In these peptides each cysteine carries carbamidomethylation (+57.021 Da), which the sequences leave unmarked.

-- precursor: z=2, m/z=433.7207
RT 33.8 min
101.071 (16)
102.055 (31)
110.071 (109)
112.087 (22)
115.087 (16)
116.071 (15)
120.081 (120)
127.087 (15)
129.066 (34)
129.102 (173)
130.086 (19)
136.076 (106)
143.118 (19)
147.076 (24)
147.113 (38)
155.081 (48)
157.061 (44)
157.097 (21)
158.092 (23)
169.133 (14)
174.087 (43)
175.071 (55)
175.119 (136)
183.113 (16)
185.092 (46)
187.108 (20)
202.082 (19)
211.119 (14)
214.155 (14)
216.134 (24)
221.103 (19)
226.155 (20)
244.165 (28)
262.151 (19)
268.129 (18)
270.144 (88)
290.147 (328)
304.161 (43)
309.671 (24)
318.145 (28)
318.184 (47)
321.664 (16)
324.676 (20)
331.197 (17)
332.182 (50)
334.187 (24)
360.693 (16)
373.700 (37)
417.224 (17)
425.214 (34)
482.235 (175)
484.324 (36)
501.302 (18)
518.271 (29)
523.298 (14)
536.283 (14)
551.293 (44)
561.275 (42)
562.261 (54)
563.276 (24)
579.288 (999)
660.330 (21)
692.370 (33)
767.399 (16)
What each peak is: [(112.087, "Imm-R-NH3"), (127.087, "PG-CO internal"), (136.076, "Imm-Y"), (147.076, "a2"), (155.081, "PG internal"), (157.061, "b2-H2O"), (158.092, "y1-NH3"), (175.071, "b2"), (175.119, "y1"), (262.151, "y2"), (270.144, "b3-H2O"), (290.147, "y5 2+"), (318.145, "PGY internal"), (425.214, "y3"), (482.235, "y4"), (561.275, "y5-H2O"), (562.261, "y5-NH3"), (579.288, "y5"), (692.370, "y6")]
Call: SSIPGYSR (confidence 99%)
Elemental formula: C37H59N11O13 | Monoisotopic mass: 865.4294 Da | Matched intensity: 61% | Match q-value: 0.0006 | Protein: Disks large-associated protein 3 (DLGAP3, O95886) | Location: 449-456 | Species: Homo sapiens | Observed mass: 865.427 Da | Residues whose order the peaks leave open: none

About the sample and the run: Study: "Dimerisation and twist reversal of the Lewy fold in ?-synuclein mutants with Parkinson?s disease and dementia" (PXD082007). Source organism: Homo sapiens. The sample: material: brain; extract: sarkosyl-insoluble fraction; clinical group: Parkinson's disease; method: label-free LC-MS/MS, Q Exactive Plus. Protease used: trypsin. Fragmentation type: HCD.